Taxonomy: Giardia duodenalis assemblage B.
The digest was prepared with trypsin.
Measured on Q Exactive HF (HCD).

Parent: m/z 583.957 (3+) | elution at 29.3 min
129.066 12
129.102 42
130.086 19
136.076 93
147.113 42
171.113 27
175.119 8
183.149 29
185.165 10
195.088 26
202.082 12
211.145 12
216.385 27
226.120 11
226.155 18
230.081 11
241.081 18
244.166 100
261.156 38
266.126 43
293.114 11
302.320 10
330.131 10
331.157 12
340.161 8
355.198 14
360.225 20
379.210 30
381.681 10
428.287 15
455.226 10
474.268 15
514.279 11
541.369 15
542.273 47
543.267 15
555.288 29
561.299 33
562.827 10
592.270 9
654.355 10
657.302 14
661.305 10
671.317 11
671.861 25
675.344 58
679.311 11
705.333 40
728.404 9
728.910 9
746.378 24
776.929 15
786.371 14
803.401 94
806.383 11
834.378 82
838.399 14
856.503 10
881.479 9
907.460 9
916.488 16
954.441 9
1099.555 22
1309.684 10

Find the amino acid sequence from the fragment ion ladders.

Since the precursor at m/z 583.957 has charge 3+, its neutral mass is 1748.849 Da.

Start at 19.018 (water plus a proton) and follow the y series from the C-terminus:
y1 147.113: +128.095 = K
y? 261.156: +114.043 = a mass that would fit N, or G + G
y? 360.225: +99.069 = V
y? 474.268: +114.043 = N
y? 561.299: +87.031 = S
y? 675.344: +114.045 = N
y? 746.378: +71.034 = A
y? 803.401: +57.023 = G
y? 916.488: +113.087 = L/I
What remains between the final y ion and the whole peptide (MH+)? 833.37 = a gap of unknown composition

b series, N-terminal end first, starting from the mass of a proton (1.007):
b2 195.088: +194.081 = a gap that may be G + H (this step gives no order)
b3 266.126: +71.038 = A
b4 379.210: +113.084 = L/I
b5 542.273: +163.063 = Y
b6 705.333: +163.060 = Y
b7 834.378: +129.045 = E

Reading, N- to C-terminus: [194.081]ALYYELGANSNV[114.043]K (unresolved stretches are given as masses). Mass does not tell L from I, so L stands for either.

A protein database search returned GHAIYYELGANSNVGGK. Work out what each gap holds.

GH weighs 194.080, for the gap of 194.081.
GG weighs 114.043, for the gap of 114.043.
The peptide's calculated mass is 1748.848 Da.

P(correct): 99%
Explained peaks:
- y1+, 147.113
- y3+, 261.156
- y4+, 360.225
- y5+, 474.268
- y6+, 561.299
- y7+, 675.344
- y8+, 746.378
- y9+, 803.401
- y10+, 916.488
- b2+, 195.088
- b3+, 266.126
- b4+, 379.210
- b5+, 542.273
- b6+, 705.333
- b7+, 834.378
- y1-H2O+, 129.102
- y1-NH3+, 130.086
- y9-NH3+, 786.371
- a5+, 514.279
- a7+, 806.383
- internal GA, 129.066
- internal LG, 171.113
- internal NS, 202.082
- internal YE, 293.114
- Y immonium, 136.076